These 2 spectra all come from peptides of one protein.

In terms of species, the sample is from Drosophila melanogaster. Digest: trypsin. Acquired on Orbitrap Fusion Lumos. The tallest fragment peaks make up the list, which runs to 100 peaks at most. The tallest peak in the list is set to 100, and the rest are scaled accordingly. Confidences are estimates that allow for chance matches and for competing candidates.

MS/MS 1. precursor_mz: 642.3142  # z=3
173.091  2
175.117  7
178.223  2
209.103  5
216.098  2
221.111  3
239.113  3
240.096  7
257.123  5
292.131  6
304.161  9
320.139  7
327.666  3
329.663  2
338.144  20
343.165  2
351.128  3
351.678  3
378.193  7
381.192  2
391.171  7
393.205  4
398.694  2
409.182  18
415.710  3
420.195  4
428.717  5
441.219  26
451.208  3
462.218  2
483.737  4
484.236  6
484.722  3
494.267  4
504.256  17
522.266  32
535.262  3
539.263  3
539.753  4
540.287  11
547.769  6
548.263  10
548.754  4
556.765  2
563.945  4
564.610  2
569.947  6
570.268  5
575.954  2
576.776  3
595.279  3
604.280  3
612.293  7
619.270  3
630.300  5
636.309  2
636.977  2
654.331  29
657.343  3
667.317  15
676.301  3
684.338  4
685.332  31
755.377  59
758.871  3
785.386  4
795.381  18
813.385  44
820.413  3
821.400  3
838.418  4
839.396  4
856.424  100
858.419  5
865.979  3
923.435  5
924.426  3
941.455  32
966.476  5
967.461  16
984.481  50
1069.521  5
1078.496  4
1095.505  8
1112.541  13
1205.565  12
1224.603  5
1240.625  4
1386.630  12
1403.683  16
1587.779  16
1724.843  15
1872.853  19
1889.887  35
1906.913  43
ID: EAHAIYQQQTTNVHER [0.99]
Ion assignments: {"y7+": 856.424, "y6+": 755.377, "y8+": 984.481, "b7+": 813.385, "b8+": 941.455, "b5+": 522.266, "b6+": 685.332, "y5+": 654.331, "y3+": 441.219, "b3+": 338.144, "b4+": 409.182, "b7-H2O+": 795.381, "b5-H2O+": 504.256, "y13+": 1587.779, "y8-NH3+": 967.461, "y14+": 1724.843, "b6-H2O+": 667.317, "y9+": 1112.541, "y11-NH3+": 1386.630, "y4+": 540.287, "y9-NH3++": 548.263, "y2+": 304.161, "y9-NH3+": 1095.505, "y1+": 175.117, "b3-H2O+": 320.139, "y6++": 378.193, "y10-NH3++": 612.293, "b4-H2O+": 391.171, "y9-H2O++": 547.769, "internal YQ": 292.131, "y8-NH3++": 484.236, "y8-H2O+": 966.476, "b8-H2O+": 923.435, "internal QQ": 257.123, "internal AH": 209.103, "y7++": 428.717, "y13-H2O++": 785.386, "y7-NH3+": 839.396, "y8-H2O++": 483.737, "a5+": 494.267, "y7-H2O+": 838.418, "b10-H2O++": 576.776, "y12++": 758.871, "y3++": 221.111, "b8-NH3+": 924.426, "y5++": 327.666, "b9++": 535.262, "b8-H2O++": 462.218, "b6++": 343.165, "b11++": 636.309, "internal TN": 216.098, "a2+": 173.091}

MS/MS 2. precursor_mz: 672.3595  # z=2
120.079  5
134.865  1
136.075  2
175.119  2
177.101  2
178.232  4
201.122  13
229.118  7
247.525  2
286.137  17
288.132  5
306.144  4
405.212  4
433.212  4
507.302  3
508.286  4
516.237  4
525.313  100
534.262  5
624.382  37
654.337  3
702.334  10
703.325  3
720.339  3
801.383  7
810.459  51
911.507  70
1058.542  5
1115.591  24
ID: DLGFTWVPPGVR [0.99]
Ion assignments: {"y5+": 525.313, "y8+": 911.507, "y7+": 810.459, "y6+": 624.382, "y10+": 1115.591, "b3+": 286.137, "a2+": 201.122, "b6-H2O+": 702.334, "b2+": 229.118, "b7-H2O+": 801.383, "immonium F": 120.079, "b5+": 534.262, "internal TW": 288.132, "a4+": 405.212, "b4+": 433.212, "y5-NH3+": 508.286, "internal GFT": 306.144, "b5-H2O+": 516.237, "b6+": 720.339, "y1+": 175.119}

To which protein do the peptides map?
Limpet, isoform P (Lmpt, M9PFX9).

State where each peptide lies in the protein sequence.
EAHAIYQQQTTNVHER (67-82), DLGFTWVPPGVR (99-110).

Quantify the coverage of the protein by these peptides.
Covered residues: 28/559 (5%).